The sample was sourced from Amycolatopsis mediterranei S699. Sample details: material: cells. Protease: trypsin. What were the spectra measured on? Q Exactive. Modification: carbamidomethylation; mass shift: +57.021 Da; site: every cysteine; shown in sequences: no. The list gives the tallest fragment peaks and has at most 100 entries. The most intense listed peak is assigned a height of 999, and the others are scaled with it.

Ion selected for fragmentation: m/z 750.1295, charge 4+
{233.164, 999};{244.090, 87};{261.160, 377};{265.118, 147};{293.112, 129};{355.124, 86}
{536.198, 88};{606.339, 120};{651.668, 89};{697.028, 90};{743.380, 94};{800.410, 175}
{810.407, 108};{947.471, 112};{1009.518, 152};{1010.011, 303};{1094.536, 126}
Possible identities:
1. FIYEQDIAPNLKDGDAIFFGHGFNIR: fairly high
Molecular formula: C140H201N35O39
Theoretical neutral mass: 2996.4821 Da
Precursor error: +2.3 ppm
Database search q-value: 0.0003
From protein: Ketol-acid reductoisomerase (NADP(+)) (ilvC, A0A9R0NT84)
Position in protein: 89-114
Order not shown by the fragments: F1-I2, Y3-I7, P9-I17, G22-R26
Matched peaks: 233.16 a2 | 244.09 internal-QD | 261.16 b2 | 265.12 internal-YE-28 | 293.11 internal-YE | 536.20 internal-YEQD | 606.34 y5 | 697.03 y19^3 | 743.38 y6 | 800.41 y7 | 947.47 y8 | 1009.52 y18^2 | 1010.01 y18^2 isotope | 1094.54 y9